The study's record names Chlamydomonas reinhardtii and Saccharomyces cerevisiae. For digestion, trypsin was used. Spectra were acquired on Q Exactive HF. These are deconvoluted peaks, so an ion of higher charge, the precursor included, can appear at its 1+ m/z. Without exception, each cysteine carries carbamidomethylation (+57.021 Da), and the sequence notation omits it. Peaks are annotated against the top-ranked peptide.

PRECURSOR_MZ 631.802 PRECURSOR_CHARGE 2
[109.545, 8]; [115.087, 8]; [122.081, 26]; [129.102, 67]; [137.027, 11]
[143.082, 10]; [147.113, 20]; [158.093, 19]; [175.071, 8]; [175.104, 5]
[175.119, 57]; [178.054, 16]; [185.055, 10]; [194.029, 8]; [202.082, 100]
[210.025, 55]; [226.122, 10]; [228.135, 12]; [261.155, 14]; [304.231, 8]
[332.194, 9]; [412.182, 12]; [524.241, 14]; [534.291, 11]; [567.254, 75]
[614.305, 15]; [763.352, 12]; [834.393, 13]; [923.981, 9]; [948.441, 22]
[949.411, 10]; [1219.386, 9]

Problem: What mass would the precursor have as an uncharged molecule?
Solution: Taking the proton mass 1.00728 off the m/z and then multiplying by 2 gives 1261.589 Da.

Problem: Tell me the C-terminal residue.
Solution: K, lysine.

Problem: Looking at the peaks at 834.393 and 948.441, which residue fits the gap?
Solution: The distance between the peaks is 114.048, which fits the residue mass of asparagine (N), 114.043.

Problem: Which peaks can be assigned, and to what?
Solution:
147.11  y1 +K
261.16  y2 +N
332.19  y3 +A
534.29  y5 +TT
763.35  y7 +DN
834.39  y8 +A
948.44  y9 +N
202.08  b2 +SN
129.10  y1-H2O
185.06  b2-NH3
412.18  b4-NH3

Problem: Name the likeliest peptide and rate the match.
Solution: SNLNADNTTANK 99%

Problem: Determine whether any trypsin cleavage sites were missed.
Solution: Zero missed sites.